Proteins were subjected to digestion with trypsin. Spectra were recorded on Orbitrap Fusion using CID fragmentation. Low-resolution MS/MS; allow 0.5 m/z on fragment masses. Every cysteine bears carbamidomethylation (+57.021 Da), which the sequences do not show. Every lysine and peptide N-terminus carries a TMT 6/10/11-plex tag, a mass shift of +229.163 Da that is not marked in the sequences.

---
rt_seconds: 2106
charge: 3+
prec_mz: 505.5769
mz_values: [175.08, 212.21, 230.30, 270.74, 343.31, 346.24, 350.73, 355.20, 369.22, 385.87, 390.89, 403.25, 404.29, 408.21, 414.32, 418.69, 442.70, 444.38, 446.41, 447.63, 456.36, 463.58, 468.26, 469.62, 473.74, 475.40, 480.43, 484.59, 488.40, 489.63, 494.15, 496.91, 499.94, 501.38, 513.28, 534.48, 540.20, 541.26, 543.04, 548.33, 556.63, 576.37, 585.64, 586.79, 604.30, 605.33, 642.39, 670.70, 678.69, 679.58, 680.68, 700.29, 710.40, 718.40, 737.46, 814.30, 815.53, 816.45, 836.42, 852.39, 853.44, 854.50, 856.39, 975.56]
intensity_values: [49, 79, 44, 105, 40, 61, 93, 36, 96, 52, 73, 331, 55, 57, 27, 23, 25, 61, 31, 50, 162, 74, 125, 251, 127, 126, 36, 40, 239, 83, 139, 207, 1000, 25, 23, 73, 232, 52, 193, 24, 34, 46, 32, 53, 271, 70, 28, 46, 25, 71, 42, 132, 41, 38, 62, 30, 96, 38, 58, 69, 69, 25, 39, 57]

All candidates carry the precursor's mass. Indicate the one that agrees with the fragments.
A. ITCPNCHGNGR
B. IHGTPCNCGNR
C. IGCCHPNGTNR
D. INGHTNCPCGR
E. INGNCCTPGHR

ITCPNCHGNGR (A).

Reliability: 0.99
Annotated peaks:
175.08: y1
270.74: y5^2
343.31: b1
346.24: y3
350.73: y6^2
403.25: y4
404.29: y4 iso1
444.38: b2
456.36: y8^2
488.40: b6^2
499.94: prec-H2O^3
540.20: y5
541.26: y5 iso1
586.79: y10^2
604.30: b3
605.33: b3 iso1
642.39: b9^2
700.29: y6
814.30: y7
815.53: b5
816.45: b5 iso1
975.56: b6